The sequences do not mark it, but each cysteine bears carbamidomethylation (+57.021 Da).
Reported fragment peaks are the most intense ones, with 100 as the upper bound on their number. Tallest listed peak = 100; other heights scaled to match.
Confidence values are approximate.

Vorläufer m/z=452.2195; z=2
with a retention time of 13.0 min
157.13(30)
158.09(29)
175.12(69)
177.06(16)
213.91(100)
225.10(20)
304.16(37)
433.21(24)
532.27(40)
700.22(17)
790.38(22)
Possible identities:
- FSHVEER - very high
Modifications: none
Molecular formula: C39H58N12O13
Theoretical neutral mass: 902.4246 Da
Matched intensity: 54%
Bonds covered: 4 of 6
Annotated peaks: 158.09 [y1-NH3+], 175.12 [y1+], 225.10 [internal-SH], 304.16 [y2+], 433.21 [y3+], 532.27 [y4+]

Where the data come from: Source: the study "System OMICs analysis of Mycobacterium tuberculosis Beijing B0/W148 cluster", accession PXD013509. The origin of the sample is Mycobacterium tuberculosis. Sample details: material: cells; medium: Middlebrook 7H9 with OADC; extract: whole-cell lysate, in-gel trypsin digest. Proteolysis was carried out with trypsin. Acquired on Q Exactive.